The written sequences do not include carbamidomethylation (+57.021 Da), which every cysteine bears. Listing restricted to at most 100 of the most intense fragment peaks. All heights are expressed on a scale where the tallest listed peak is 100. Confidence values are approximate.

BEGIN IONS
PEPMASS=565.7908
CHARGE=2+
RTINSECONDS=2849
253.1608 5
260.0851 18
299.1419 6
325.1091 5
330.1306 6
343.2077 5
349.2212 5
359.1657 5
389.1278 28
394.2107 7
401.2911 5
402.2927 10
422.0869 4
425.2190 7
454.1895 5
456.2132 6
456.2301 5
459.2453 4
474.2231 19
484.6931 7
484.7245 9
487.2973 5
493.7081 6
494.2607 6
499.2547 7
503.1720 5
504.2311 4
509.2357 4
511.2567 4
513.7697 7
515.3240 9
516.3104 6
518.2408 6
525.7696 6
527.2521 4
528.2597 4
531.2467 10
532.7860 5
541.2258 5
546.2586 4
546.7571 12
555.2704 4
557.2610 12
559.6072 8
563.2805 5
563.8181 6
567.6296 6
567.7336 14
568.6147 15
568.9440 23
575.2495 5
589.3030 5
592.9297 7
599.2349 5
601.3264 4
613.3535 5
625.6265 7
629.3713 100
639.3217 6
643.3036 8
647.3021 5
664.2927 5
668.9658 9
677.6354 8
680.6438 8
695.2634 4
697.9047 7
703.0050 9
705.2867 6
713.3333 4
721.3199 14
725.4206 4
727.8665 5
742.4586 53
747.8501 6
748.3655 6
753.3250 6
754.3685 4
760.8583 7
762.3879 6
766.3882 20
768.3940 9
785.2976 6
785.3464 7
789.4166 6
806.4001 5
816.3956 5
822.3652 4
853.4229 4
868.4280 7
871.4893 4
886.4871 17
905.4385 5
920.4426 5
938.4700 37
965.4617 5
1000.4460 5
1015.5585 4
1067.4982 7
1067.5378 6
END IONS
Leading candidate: SGDEINNLIR
Posterior probability: 98%
Not ruled out: none
Mods: none | Calculated monoisotopic mass: 1129.5728 Da | Cleavages seen: 5 of 9 | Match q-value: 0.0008 | Protein match: Methionyl-tRNA formyltransferase (fmt, A5FNN7) | Protein's organism: Flavobacterium johnsoniae | Neutral mass: 1129.567 Da | Order not fixed by the main ion series: S1-D3, L8-R10
What each peak is: 260.09: b_3; 389.13: b_4; 401.29: y_3; 513.77: y_9-NH3++; 515.32: y_4; 599.23: b_6-NH3; 629.37: y_5; 725.42: y_6-NH3; 742.46: y_6; 871.49: y_7; 938.47: b_9-H2O

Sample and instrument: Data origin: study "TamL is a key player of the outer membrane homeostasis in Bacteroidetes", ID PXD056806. The sample material stems from Flavobacterium johnsoniae. Sample conditions: medium: CYE medium. Proteins were proteolysed with trypsin. Instrument for these spectra: timsTOF Pro.